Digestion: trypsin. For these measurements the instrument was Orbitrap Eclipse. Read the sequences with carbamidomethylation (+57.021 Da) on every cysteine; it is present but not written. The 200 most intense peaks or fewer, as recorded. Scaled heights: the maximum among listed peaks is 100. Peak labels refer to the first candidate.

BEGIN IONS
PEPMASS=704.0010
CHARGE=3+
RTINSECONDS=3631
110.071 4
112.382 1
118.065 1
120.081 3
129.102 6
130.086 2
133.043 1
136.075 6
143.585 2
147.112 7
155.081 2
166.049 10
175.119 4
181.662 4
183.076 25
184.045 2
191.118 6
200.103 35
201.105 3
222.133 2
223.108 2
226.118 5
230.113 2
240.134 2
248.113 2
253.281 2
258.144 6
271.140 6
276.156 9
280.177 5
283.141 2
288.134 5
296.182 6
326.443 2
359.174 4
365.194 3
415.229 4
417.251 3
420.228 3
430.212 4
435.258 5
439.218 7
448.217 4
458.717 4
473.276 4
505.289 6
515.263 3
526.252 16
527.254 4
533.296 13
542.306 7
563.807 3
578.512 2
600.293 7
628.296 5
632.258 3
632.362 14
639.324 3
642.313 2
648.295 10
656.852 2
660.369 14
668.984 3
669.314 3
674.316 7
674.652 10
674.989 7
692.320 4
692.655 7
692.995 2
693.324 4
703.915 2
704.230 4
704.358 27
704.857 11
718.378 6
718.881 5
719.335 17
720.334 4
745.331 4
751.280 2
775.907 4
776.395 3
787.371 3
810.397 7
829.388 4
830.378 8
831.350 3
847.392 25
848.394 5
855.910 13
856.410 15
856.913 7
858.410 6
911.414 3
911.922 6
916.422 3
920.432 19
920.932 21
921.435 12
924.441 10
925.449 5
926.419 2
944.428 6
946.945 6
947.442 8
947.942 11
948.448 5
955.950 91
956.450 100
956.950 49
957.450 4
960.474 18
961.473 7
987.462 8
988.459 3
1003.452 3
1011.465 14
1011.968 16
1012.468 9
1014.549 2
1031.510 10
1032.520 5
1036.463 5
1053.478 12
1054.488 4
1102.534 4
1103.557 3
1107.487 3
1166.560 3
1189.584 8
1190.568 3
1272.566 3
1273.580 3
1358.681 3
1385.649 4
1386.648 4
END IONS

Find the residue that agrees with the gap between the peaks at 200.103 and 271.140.
Peak-to-peak difference 71.037; matches alanine (A), residue mass 71.037.

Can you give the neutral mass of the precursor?
2108.981 Da, from (m/z − 1.00728) × 3.

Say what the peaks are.
147.112: y1 +K
276.156: y2 +E
439.218: y3 +Y
526.252: y4 +S
810.397: y7 +GNI
924.441: y8 +N
1053.478: y9 +E
1166.560: y10 +I
718.378: y12^2 +RL
855.910: y14^2 +CD
920.432: y15^2 +E
955.950: y16^2 +A
200.103: b2 +AQ
271.140: b3 +A
831.350: b7
944.428: b8 +L
129.102: y1-H2O
130.086: y1-NH3
258.144: y2-H2O
1036.463: y9-NH3
847.392: y14-NH3^2
911.414: y15-H2O^2
911.922: y15-NH3^2
946.945: y16-H2O^2
947.442: y16-NH3^2
1011.465: y17-NH3^2
183.076: b2-NH3
926.419: b8-H2O
133.043: immonium C(cam)
136.075: immonium Y
201.105: b2 M+1
527.254: y4 M+1
718.881: y12^2 M+1
856.410: y14^2 M+1
856.913: y14^2 M+2
920.932: y15^2 M+1
921.435: y15^2 M+2
925.449: y8 M+1
947.942: y16-NH3^2 M+1
948.448: y16-NH3^2 M+2
956.450: y16^2 M+1
956.950: y16^2 M+2
957.450: y16^2 M+3
1011.968: y17-NH3^2 M+1
1012.468: y17-NH3^2 M+2
1054.488: y9 M+1

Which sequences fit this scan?
AQAECDRLIENGNISYEK
Probability correct: 0.99
Next best: -
Probable second peptide in the scan: AFSAAIQAGEDTAR, charge 2, m/z 704.35; its peaks: y1 175.119, b5 448.217, y6 648.295, y7 719.335, y9 960.474, y10 1031.510, y12 1189.584